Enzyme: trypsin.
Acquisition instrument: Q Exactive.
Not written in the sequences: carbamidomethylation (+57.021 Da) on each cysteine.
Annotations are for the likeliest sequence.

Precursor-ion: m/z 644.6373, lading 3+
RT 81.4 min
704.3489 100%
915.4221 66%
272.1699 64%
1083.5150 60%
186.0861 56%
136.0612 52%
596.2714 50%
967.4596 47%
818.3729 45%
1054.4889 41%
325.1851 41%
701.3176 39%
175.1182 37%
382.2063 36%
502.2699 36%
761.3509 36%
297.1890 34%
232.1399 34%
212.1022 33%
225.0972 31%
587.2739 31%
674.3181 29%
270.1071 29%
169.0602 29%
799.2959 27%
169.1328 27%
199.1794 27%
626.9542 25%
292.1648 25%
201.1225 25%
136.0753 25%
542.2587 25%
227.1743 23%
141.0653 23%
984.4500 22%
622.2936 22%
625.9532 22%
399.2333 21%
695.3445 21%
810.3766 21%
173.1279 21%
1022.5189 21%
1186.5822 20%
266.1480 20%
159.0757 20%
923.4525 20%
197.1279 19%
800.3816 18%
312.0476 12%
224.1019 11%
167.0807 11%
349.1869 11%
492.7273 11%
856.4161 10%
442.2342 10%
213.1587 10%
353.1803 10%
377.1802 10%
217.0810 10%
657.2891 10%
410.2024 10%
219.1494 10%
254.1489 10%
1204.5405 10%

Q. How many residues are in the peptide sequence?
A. 20 residues in total.

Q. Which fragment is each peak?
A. {"175.1182": "y1 +R", "502.2699": "y4 +QAQ", "674.3181": "y6 +GD", "761.3509": "y7 +S", "818.3729": "y8 +G", "915.4221": "y9 +P", "186.0861": "b2 +GQ", "657.2891": "y6-17", "984.4500": "y10-98", "492.7273": "y10-98^2", "1083.5150": "y11-98", "542.2587": "y11-98^2", "704.3489": "y15-98^2", "169.0602": "b2-17", "410.2024": "b5-17", "212.1022": "internal-PGG", "325.1851": "internal-GLPG"}

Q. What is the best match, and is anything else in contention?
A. {"GQAGLPGGLVS(ph)PGSGDQAQR": 0.99}

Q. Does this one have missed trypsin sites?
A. The peptide contains none.

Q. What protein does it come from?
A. Junctional cadherin 5 associated (JCAD, F7F6K7, Macaca mulatta), residues 1291 to 1310 (not unique: other genes encoding it, 2).

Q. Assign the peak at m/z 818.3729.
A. m/z 818.3729 is due to y8, that is, the last 8 residues (GSGDQAQR), charge 1+.

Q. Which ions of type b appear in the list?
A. b2.